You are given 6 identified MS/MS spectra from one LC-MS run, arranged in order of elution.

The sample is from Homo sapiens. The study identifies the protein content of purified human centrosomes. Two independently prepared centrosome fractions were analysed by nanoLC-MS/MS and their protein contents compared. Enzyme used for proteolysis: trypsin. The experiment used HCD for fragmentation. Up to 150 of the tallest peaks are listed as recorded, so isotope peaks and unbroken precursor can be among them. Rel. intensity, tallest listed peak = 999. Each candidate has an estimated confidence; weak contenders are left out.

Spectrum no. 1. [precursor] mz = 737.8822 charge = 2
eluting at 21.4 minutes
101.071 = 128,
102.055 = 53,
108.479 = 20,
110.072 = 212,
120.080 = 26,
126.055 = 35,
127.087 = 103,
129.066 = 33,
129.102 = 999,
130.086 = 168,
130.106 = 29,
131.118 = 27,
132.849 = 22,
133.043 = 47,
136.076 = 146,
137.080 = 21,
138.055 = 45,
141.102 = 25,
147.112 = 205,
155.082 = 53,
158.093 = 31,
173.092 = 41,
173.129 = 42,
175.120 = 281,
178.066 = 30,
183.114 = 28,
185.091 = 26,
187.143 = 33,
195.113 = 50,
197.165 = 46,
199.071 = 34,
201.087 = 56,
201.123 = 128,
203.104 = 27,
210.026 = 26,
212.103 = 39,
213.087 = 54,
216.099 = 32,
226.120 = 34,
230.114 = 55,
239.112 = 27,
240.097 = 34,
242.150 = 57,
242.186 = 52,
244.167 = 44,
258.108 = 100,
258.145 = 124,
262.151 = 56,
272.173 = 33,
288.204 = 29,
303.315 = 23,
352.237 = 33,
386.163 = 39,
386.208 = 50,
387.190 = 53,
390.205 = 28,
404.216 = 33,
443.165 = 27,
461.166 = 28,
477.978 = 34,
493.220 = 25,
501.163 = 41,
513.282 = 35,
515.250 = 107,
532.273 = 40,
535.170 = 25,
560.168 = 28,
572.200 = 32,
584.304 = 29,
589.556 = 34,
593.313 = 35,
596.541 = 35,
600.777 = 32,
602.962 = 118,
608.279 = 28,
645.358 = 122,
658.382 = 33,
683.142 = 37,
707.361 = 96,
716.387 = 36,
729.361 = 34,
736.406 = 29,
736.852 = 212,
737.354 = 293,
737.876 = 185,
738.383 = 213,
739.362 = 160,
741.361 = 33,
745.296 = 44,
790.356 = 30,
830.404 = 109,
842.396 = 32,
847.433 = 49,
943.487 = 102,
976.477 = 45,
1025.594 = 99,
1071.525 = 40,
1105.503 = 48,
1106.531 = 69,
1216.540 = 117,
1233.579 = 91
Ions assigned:
m/z 147.112: y1
m/z 404.216: y3
m/z 532.273: y4
m/z 645.358: y5
m/z 716.387: y6
m/z 847.433: y7
m/z 976.477: y8
m/z 1105.503: y9
m/z 1233.579: y10
m/z 242.186: b2
m/z 830.404: b7
m/z 943.487: b8
m/z 129.102: y1-18
m/z 130.086: y1-17
m/z 258.145: y2-18
m/z 386.208: y3-18
m/z 387.190: y3-17
m/z 515.250: y4-17
m/z 1216.540: y10-17
m/z 608.279: y10-18^2
m/z 352.237: b3-18
m/z 741.361: b6-18
m/z 729.361: precursor-17^2
m/z 101.071: immonium Q
m/z 102.055: immonium E
m/z 130.106: y1-18 isotope
Plausible peptides:
1. KLQEEMALQQEK, probability 99%
Mods: none; Bonds covered: 9 of 11

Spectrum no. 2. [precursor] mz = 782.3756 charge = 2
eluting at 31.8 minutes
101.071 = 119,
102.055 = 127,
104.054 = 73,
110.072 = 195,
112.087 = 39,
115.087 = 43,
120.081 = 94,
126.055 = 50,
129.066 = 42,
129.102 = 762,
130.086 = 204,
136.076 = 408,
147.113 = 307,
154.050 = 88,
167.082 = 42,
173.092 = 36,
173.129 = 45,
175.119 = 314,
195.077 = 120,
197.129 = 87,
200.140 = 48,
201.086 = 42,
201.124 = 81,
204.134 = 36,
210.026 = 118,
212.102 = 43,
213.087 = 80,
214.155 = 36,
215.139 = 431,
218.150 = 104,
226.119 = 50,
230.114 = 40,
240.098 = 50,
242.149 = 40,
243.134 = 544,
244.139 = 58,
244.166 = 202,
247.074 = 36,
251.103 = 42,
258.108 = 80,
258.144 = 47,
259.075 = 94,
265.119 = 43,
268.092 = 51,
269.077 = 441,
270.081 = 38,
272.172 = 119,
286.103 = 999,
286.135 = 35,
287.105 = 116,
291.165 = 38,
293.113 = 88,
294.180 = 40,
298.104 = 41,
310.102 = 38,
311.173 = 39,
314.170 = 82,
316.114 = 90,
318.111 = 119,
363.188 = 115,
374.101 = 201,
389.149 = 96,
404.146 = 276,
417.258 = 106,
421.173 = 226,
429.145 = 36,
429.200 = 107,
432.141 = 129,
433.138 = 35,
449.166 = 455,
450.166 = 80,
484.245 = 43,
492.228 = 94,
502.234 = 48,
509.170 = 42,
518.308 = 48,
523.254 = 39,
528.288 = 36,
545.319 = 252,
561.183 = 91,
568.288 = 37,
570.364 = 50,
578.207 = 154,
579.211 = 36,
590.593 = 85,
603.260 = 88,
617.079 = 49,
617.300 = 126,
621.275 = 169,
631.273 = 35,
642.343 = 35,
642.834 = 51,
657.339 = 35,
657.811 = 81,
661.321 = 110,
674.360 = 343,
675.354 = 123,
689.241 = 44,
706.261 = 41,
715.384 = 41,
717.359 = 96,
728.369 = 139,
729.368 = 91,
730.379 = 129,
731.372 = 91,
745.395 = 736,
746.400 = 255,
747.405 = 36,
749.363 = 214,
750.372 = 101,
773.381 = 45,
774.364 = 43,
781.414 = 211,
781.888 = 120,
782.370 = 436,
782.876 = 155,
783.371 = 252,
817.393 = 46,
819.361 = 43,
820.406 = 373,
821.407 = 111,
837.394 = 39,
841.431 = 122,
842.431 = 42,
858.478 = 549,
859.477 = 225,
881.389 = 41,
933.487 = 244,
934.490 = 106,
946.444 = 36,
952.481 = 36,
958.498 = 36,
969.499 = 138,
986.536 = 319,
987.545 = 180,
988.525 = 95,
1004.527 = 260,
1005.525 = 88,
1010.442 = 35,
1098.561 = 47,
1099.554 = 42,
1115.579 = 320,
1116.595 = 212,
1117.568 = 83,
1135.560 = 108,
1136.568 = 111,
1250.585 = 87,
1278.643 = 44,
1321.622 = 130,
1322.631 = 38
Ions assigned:
m/z 147.113: y1
m/z 363.188: y3
m/z 492.228: y4
m/z 621.275: y5
m/z 749.363: y6
m/z 820.406: y7
m/z 933.487: y8
m/z 1004.527: y9
m/z 1135.560: y10
m/z 568.288: y10^2
m/z 1250.585: y11
m/z 1321.622: y12
m/z 661.321: y12^2
m/z 243.134: b2
m/z 314.170: b3
m/z 429.200: b4
m/z 631.273: b6
m/z 129.102: y1-18
m/z 130.086: y1-17
m/z 258.144: y2-18
m/z 603.260: y5-18
m/z 1117.568: y10-18
m/z 215.139: a2
m/z 773.381: precursor-18^2
m/z 298.104: EAD-18 internal
m/z 316.114: EAD internal
m/z 318.111: ADM internal
m/z 389.149: ADMA internal
m/z 102.055: immonium E
m/z 104.054: immonium M
m/z 244.139: b2 isotope
m/z 750.372: y6 isotope
m/z 821.407: y7 isotope
m/z 934.490: y8 isotope
m/z 1005.525: y9 isotope
m/z 1136.568: y10 isotope
m/z 1322.631: y12 isotope
Plausible peptides:
1. LEADMALAKEESEK, probability 90%
Mods: none; Bonds covered: 11 of 13

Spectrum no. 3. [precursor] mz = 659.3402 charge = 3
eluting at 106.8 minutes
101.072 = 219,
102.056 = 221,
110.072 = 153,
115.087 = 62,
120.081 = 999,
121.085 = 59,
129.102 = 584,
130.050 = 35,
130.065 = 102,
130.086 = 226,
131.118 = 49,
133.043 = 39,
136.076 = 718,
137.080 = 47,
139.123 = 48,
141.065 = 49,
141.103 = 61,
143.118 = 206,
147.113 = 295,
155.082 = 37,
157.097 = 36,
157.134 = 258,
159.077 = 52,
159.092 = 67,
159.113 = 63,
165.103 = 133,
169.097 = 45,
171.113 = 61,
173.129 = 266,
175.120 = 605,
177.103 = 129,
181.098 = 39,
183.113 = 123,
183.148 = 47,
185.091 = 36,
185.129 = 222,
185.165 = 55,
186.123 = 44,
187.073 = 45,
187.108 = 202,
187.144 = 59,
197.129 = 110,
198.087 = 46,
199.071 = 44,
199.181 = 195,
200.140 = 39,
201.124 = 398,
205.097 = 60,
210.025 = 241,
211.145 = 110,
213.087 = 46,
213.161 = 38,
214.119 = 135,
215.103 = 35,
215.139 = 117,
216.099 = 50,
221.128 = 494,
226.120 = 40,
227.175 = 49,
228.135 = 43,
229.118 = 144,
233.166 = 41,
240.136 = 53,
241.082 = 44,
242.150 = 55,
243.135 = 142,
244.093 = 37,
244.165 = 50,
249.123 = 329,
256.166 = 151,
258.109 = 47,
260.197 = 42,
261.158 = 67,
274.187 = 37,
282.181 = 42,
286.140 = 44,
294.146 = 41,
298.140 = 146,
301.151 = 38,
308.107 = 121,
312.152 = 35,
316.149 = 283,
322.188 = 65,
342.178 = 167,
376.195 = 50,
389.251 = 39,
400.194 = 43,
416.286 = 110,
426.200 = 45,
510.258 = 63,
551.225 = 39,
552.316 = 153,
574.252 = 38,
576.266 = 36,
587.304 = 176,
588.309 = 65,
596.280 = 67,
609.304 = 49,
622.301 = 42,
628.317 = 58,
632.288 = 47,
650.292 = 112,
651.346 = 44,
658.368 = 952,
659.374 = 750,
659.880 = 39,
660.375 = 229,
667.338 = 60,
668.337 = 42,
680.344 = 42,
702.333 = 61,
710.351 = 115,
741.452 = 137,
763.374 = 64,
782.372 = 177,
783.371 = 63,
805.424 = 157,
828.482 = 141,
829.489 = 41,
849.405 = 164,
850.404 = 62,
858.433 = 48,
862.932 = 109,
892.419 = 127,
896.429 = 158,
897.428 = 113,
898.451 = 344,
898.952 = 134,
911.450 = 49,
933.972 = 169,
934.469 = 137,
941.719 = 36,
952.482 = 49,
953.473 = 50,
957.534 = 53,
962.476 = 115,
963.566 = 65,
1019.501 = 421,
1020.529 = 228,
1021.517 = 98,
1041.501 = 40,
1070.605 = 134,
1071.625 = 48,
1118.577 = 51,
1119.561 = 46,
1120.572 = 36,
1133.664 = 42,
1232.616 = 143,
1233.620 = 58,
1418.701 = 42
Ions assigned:
m/z 175.120: y1
m/z 322.188: y2
m/z 587.304: y4
m/z 702.333: y5
m/z 849.405: y6
m/z 962.476: y7
m/z 1019.501: y8
m/z 510.258: y8^2
m/z 1118.577: y9
m/z 1232.616: y10
m/z 201.124: b2
m/z 316.149: b3
m/z 183.113: b2-18
m/z 298.140: b3-18
m/z 173.129: a2
m/z 301.151: SVN internal
m/z 101.072: immonium Q
m/z 110.072: immonium H
m/z 120.081: immonium F
m/z 121.085: immonium F isotope
m/z 588.309: y4 isotope
m/z 850.404: y6 isotope
m/z 1233.620: y10 isotope
Plausible peptides:
1. LSDLQSVNVGLFDQHFR via the M+1 peak, probability 90%
Mods: none; Bonds covered: 11 of 16
Apparently also in the isolation window: DGPHGSVLEEGLDDYLTR, 3+, precursor 658.31. Ions: y3 389.251, b6 551.225, y4 552.316, b7 650.292, y5 667.338, b8 763.374, y6 782.372, b9 892.419, y8 952.482

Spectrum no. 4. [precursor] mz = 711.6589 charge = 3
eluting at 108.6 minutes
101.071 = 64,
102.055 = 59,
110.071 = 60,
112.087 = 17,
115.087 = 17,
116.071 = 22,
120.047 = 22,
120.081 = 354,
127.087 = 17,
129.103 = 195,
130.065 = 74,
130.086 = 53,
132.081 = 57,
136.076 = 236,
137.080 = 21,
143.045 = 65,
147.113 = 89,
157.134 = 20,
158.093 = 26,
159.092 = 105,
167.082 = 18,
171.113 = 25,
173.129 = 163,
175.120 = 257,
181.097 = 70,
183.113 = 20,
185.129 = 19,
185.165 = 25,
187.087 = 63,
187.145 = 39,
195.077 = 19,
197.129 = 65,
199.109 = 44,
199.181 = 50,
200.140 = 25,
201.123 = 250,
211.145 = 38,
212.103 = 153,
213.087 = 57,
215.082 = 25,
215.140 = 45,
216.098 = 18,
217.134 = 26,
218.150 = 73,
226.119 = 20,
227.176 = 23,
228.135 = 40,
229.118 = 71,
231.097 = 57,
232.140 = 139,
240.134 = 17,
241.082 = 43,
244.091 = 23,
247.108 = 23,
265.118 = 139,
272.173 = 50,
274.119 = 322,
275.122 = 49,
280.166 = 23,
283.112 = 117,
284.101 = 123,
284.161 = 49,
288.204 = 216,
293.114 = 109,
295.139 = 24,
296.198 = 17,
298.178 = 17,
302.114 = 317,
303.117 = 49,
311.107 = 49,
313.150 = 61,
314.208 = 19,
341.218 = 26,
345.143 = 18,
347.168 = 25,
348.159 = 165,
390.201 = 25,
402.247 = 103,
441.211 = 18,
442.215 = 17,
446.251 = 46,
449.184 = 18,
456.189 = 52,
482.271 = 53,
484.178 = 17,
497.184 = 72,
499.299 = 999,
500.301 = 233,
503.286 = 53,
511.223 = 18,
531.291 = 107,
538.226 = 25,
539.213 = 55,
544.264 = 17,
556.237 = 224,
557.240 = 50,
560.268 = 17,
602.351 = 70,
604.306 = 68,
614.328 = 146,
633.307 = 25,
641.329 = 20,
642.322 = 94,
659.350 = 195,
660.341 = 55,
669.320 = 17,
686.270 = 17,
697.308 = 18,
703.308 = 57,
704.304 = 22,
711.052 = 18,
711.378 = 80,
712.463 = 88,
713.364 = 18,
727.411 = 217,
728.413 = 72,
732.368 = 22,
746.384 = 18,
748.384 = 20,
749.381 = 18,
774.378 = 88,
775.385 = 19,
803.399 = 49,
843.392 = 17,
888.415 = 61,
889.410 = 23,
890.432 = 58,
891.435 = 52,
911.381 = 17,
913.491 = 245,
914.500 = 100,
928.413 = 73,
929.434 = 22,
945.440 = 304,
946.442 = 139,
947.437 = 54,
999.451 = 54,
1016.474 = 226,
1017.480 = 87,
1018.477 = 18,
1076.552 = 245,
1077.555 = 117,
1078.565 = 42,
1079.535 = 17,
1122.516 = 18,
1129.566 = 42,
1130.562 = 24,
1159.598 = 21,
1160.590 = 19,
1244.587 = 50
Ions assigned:
m/z 175.120: y1
m/z 288.204: y2
m/z 402.247: y3
m/z 531.291: y4
m/z 659.350: y5
m/z 774.378: y6
m/z 888.415: y7
m/z 945.440: y8
m/z 1016.474: y9
m/z 1129.566: y10
m/z 1244.587: y11
m/z 302.114: b2
m/z 449.184: b3
m/z 158.093: y1-17
m/z 642.322: y5-17
m/z 928.413: y8-17
m/z 999.451: y9-17
m/z 284.101: b2-18
m/z 274.119: a2
m/z 295.139: PNT-18 internal
m/z 313.150: PNT internal
m/z 345.143: TQD internal
m/z 441.211: PNTQ internal
m/z 556.237: PNTQD internal
m/z 669.320: PNTQDL internal
m/z 101.071: immonium Q
m/z 102.055: immonium E
m/z 112.087: immonium R-17
m/z 120.081: immonium F
m/z 159.092: immonium W
m/z 275.122: a2 isotope
m/z 303.117: b2 isotope
m/z 557.240: PNTQD internal isotope
m/z 775.385: y6 isotope
m/z 889.410: y7 isotope
m/z 946.442: y8 isotope
m/z 947.437: y8 2nd isotope
m/z 1017.480: y9 isotope
m/z 1018.477: y9 2nd isotope
m/z 1130.562: y10 isotope
Plausible peptides:
1. DWFPNTQDLAGNDQENIR, probability 99%
Mods: none; Bonds covered: 13 of 17

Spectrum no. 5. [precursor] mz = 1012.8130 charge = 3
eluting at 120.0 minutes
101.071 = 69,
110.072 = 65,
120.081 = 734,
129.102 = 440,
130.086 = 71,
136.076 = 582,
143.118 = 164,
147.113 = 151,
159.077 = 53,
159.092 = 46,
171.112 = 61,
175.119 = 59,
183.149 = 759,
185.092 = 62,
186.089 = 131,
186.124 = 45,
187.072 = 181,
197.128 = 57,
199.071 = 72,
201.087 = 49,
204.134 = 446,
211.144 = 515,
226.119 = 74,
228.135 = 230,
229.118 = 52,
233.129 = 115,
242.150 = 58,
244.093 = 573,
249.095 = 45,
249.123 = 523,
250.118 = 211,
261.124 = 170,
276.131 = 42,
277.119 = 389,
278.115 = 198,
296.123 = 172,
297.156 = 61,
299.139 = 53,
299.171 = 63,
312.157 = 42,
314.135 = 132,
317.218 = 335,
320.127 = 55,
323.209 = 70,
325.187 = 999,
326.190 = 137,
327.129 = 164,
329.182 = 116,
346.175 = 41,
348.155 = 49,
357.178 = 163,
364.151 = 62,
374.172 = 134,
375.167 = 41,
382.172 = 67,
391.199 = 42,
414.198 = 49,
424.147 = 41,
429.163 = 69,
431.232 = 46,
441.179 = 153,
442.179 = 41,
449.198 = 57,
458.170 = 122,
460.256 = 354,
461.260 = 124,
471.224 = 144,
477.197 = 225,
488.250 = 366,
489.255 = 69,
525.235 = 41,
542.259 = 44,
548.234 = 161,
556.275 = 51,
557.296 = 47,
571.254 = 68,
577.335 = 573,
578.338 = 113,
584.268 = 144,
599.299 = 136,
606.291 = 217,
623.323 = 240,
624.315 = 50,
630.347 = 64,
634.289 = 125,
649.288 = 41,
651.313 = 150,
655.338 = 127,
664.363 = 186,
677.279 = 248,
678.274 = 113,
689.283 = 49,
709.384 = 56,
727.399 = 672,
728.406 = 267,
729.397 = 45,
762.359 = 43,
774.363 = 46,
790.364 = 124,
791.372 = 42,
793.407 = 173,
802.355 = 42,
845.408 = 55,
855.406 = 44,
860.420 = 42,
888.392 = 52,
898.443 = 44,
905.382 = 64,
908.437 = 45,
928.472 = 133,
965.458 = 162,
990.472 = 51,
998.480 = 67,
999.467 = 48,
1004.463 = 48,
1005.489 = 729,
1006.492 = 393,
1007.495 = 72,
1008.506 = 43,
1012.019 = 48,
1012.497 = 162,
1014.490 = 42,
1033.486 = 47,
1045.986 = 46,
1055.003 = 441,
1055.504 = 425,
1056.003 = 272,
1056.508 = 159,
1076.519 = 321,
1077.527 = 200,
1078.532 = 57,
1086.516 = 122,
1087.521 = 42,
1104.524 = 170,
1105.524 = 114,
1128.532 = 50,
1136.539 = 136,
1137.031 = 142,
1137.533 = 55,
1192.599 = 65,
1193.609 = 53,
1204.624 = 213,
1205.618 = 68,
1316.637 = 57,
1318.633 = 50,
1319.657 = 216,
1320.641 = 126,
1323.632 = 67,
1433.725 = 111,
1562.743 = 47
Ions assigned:
m/z 147.113: y1
m/z 204.134: y2
m/z 317.218: y3
m/z 577.335: y5
m/z 664.363: y6
m/z 793.407: y7
m/z 908.437: y8
m/z 1005.489: y9
m/z 1076.519: y10
m/z 1204.624: y11
m/z 1319.657: y12
m/z 898.443: y16^2
m/z 1055.003: y19^2
m/z 1136.539: y20^2
m/z 277.119: b2
m/z 374.172: b3
m/z 129.102: y1-18
m/z 130.086: y1-17
m/z 186.124: y2-18
m/z 651.313: y12-18^2
m/z 1045.986: y19-18^2
m/z 584.268: b5-17
m/z 249.123: a2
m/z 346.175: a3
m/z 296.123: PSE-18 internal
m/z 314.135: PSE internal
m/z 325.187: PLN internal
m/z 348.155: YPS internal
m/z 364.151: EYA internal
m/z 391.199: LNY internal
m/z 429.163: PDES internal
m/z 431.232: PYIG internal
m/z 441.179: NYY internal
m/z 477.197: YPSE internal
m/z 488.250: PLNY internal
m/z 548.234: PSEYA internal
m/z 677.279: PSEYAE internal
m/z 689.283: PDESPY internal
m/z 120.081: immonium F
m/z 136.076: immonium Y
m/z 326.190: PLN internal isotope
m/z 442.179: NYY internal isotope
m/z 489.255: PLNY internal isotope
m/z 578.338: y5 isotope
m/z 1006.492: y9 isotope
m/z 1007.495: y9 2nd isotope
m/z 1008.506: y9 3rd isotope
m/z 1055.504: y19^2 isotope
m/z 1056.003: y19^2 2nd isotope
m/z 1056.508: y19^2 3rd isotope
m/z 1077.527: y10 isotope
m/z 1078.532: y10 2nd isotope
m/z 1137.031: y20^2 isotope
m/z 1137.533: y20^2 2nd isotope
m/z 1205.618: y11 isotope
Plausible peptides:
1. FEPLNYYPSEYAEIDKAPDESPYIGK via the M+1 peak, probability 90%
Mods: none; Bonds covered: 16 of 25

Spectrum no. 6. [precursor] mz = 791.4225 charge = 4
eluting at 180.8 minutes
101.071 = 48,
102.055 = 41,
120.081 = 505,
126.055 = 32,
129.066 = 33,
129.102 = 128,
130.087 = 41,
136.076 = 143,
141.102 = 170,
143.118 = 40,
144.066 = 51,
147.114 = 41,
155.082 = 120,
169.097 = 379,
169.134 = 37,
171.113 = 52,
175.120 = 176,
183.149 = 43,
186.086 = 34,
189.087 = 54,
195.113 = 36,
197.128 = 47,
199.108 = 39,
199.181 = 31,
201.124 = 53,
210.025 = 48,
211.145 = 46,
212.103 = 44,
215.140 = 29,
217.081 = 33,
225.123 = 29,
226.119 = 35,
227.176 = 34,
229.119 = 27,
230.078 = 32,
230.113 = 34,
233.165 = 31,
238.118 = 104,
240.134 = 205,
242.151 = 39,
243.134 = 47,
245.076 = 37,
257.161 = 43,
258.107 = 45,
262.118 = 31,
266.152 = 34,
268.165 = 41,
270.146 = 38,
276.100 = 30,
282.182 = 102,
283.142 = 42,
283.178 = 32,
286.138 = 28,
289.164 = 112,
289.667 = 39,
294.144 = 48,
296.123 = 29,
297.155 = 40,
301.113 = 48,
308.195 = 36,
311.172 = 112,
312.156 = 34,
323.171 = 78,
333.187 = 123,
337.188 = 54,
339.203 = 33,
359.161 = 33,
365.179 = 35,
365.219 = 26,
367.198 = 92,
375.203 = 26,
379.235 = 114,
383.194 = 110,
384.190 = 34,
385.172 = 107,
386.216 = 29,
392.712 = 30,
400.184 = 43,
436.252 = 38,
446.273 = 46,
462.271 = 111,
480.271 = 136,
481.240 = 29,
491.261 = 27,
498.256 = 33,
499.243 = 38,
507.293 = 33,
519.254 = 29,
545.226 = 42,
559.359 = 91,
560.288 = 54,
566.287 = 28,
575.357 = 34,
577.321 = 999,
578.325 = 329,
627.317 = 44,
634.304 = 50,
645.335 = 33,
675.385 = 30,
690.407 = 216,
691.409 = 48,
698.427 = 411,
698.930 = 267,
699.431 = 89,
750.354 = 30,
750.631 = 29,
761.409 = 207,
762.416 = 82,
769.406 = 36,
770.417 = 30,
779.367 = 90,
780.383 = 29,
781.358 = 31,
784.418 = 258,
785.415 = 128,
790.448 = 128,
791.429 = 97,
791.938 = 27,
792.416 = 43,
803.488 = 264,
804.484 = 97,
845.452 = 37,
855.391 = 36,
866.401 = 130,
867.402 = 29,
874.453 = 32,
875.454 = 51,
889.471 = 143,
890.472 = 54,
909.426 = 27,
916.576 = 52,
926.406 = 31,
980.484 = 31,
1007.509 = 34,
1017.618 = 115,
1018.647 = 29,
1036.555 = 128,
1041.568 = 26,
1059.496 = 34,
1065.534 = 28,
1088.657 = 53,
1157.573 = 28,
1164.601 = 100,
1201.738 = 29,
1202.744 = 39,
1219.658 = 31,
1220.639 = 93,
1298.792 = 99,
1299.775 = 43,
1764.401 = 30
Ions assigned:
m/z 175.120: y1
m/z 480.271: y4
m/z 577.321: y5
m/z 289.164: y5^2
m/z 690.407: y6
m/z 803.488: y7
m/z 916.576: y8
m/z 1017.618: y9
m/z 1088.657: y10
m/z 1201.738: y11
m/z 1298.792: y12
m/z 698.427: y13^2
m/z 762.416: y28^4
m/z 217.081: b2
m/z 385.172: b4
m/z 498.256: b5
m/z 560.288: y5-17
m/z 296.123: b3-18
m/z 627.317: b6-18
m/z 189.087: a2
m/z 286.138: a3
m/z 270.146: TPA internal
m/z 282.182: PAL internal
m/z 308.195: PPL internal
m/z 375.203: LFN internal
m/z 379.235: PPLA internal
m/z 101.071: immonium Q
m/z 102.055: immonium E
m/z 120.081: immonium F
m/z 289.667: y5^2 isotope
m/z 578.325: y5 isotope
m/z 691.409: y6 isotope
m/z 698.930: y13^2 isotope
m/z 699.431: y13^2 2nd isotope
m/z 1202.744: y11 isotope
Plausible peptides:
1. DTPALFNFTTQELSSNPPLATILIPPHAR via the M+1 peak, probability 90%
Mods: none; Bonds covered: 15 of 28